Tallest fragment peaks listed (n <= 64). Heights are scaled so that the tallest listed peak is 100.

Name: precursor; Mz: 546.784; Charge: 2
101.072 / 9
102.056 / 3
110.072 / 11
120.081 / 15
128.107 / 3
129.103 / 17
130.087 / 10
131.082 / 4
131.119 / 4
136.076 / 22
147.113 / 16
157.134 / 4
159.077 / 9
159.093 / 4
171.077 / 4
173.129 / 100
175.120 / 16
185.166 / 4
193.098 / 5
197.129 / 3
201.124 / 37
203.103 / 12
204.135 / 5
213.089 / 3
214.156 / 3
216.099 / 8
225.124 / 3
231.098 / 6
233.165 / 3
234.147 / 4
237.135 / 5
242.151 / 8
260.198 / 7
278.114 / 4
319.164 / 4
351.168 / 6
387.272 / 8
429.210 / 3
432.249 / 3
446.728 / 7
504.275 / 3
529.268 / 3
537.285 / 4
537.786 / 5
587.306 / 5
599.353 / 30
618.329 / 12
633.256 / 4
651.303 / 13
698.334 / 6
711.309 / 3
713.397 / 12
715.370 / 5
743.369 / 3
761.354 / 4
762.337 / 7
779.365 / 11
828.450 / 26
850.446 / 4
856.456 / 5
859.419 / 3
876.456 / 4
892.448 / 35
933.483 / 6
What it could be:
  TVLQM(ox)DELK	99%
Molecular formula: C46H81N11O17S
Calculated monoisotopic mass: 1091.5533 Da
Protein: Exosome RNA helicase MTR4 (MTREX, P42285)
Location: 844-852
Taxon: Homo sapiens
Stretches of unproven order: T1-V2, M5-E7
Peak identities:
101.072: imm Q
102.056: imm E
129.103: y1-H2O
130.087: y1-NH3
147.113: y1
173.129: a2
201.124: b2
214.156: internal-LQ-CO
242.151: internal-LQ
260.198: y2
446.728: y7++
537.786: parent-H2O++
587.306: y5-CH4SO
651.303: y5
715.370: y6-CH4SO
761.354: y6-H2O
762.337: y6-NH3
779.365: y6
828.450: y7-CH4SO
892.448: y7

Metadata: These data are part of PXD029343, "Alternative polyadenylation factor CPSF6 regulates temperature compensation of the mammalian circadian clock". Origin (species): Homo sapiens. Recorded for this sample: strain: U-2 OS; material: cells. The protease used was trypsin. Acquired on Q Exactive HF with HCD.